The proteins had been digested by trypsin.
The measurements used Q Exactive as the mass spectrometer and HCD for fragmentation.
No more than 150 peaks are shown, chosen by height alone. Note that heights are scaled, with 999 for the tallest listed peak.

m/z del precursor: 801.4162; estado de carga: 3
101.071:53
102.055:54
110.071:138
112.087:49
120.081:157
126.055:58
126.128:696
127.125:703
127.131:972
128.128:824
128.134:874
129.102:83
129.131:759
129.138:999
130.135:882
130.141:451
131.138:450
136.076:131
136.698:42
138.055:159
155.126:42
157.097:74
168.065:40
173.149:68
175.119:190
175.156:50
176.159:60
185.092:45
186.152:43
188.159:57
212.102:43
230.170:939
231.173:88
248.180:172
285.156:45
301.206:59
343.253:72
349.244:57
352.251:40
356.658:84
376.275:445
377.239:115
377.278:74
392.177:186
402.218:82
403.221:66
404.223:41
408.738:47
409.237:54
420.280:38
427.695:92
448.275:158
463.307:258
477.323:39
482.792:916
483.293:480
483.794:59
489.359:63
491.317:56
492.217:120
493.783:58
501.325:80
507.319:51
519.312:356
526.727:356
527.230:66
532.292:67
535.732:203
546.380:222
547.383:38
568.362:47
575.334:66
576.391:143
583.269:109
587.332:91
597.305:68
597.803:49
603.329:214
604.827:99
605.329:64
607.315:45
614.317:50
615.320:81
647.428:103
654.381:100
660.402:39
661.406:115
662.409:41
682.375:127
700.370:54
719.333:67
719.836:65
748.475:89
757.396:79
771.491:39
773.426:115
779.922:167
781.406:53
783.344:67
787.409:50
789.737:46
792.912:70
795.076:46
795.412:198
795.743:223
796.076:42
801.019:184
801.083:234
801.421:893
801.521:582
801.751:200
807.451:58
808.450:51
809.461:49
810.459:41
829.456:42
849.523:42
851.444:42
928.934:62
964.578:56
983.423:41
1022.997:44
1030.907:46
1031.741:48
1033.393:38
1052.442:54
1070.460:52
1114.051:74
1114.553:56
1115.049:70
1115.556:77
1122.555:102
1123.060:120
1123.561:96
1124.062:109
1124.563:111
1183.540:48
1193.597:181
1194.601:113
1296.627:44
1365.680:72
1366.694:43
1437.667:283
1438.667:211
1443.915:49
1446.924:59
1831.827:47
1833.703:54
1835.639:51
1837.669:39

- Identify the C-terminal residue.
  Lysine [K].

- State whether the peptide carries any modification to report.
  Yes, the peptide carries a TMT 6/10/11-plex tag on the N-terminus and a TMT 6/10/11-plex tag on K18.

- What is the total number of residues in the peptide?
  Length: 18 residues.

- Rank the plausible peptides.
  (tmt)-DHDDAAESLIEQTTALSK(tmt)
Reliability: firm

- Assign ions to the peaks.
  376.275 (y1), 463.307 (y2), 576.391 (y3), 647.428 (y4), 748.475 (y5), 849.523 (y6), 356.658 (b4 2+), 783.344 (b5), 392.177 (b5 2+), 427.695 (b6 2+), 983.423 (b7), 492.217 (b7 2+), 1070.460 (b8), 535.732 (b8 2+), 1183.540 (b9), 1296.627 (b10), 1052.442 (b8-H2O), 526.727 (b8-H2O 2+), 583.269 (b9-H2O 2+), 795.412 (prec-H2O 3+), 801.421 (prec 3+), 101.071 (imm Q), 102.055 (imm E), 110.071 (imm H), 230.170 (cleaved tag), 126.128 (tag reporter), 127.125 (tag reporter), 127.131 (tag reporter), 128.128 (tag reporter), 128.134 (tag reporter), 129.131 (tag reporter), 129.138 (tag reporter), 130.135 (tag reporter), 130.141 (tag reporter), 131.138 (tag reporter), 231.173 (cleaved tag isotope), 377.278 (y1 isotope), 527.230 (b8-H2O 2+ isotope), 795.743 (prec-H2O 3+ isotope), 796.076 (prec-H2O 3+ 2nd isotope), 801.751 (prec 3+ isotope)